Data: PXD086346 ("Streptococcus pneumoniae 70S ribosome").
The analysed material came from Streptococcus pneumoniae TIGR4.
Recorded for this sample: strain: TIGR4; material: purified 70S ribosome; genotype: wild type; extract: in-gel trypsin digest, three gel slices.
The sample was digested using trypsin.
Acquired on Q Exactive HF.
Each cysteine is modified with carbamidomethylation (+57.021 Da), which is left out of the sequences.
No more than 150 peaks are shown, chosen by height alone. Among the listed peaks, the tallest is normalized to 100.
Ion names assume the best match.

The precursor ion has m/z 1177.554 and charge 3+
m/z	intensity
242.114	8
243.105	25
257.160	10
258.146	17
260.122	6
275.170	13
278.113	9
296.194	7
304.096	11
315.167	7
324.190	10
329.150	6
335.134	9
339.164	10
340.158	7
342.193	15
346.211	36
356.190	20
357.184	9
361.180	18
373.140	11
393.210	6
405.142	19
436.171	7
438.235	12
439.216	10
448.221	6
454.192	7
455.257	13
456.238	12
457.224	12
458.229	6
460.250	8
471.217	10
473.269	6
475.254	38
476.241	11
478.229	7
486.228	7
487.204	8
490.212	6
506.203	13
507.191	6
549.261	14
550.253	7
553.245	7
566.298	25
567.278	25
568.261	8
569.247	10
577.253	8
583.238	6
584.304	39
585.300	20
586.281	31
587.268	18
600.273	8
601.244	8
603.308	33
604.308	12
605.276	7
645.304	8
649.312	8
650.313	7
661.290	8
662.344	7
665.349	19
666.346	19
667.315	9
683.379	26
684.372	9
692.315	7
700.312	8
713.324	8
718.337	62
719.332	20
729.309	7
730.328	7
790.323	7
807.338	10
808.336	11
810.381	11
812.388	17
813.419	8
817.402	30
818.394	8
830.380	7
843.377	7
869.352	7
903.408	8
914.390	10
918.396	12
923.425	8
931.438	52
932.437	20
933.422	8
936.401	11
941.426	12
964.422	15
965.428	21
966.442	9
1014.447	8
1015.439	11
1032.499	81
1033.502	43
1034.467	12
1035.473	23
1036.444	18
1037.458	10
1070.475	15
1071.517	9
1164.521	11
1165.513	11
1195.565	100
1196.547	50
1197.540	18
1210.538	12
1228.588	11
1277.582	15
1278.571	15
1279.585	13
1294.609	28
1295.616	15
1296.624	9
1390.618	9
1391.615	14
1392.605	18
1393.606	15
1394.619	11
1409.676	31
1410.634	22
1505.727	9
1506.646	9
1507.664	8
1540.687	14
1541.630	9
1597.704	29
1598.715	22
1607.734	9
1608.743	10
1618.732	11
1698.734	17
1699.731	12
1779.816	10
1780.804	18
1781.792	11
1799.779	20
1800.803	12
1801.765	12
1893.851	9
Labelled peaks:
  275.170 y2
  346.211 y3
  475.254 y4
  603.308 y5
  718.337 y6
  817.402 y7
  931.438 y8
  1032.499 y9
  1195.565 y10
  1294.609 y11
  1409.676 y12
  1540.687 y13
  1597.704 y14
  1698.734 y15
  1799.779 y16
  456.238 b4
  584.304 b5
  683.379 b6
  1070.475 b9
  1228.588 b11
  1391.615 b12
  1618.732 b14
  257.160 y2-H2O
  258.146 y2-NH3
  585.300 y5-H2O
  586.281 y5-NH3
  700.312 y6-H2O
  457.224 y8-H2O 2+
  1277.582 y11-NH3
  1392.605 y12-NH3
  324.190 b3-H2O
  438.235 b4-H2O
  439.216 b4-NH3
  566.298 b5-H2O
  567.278 b5-NH3
  665.349 b6-H2O
  666.346 b6-NH3
  923.425 b8-H2O
  1210.538 b11-H2O
  242.114 int(TTG-H2O)
  260.122 int(TTG)
  278.113 int(YN)
  304.096 int(GMD)
  315.167 int(TNV)
  335.134 int(GYN)
  356.190 int(INQ)
  405.142 int(TGMD)
  455.257 int(VINQ)
  471.217 int(NQVE)
  478.229 int(VYTN)
  487.204 int(VEEE)
  604.308 y5 13C
  932.437 y8 13C
  1033.502 y9 13C
  1295.616 y11 13C
  1296.624 y11 13C2
  1393.606 y12-NH3 13C
  1394.619 y12-NH3 13C2
  1598.715 y14 13C
  1699.731 y15 13C
Sequences that fit:
1) EVINQVEEETGYNLLTTGMDVYTNVDQEAQK [99%]
Formula: C150H236N38O58S
Calculated mass: 3529.6406 Da
Bonds covered: 22 of 30
From protein: Penicillin-binding protein 1A (ponA, Q04707)
Measured neutral mass: 3529.640 Da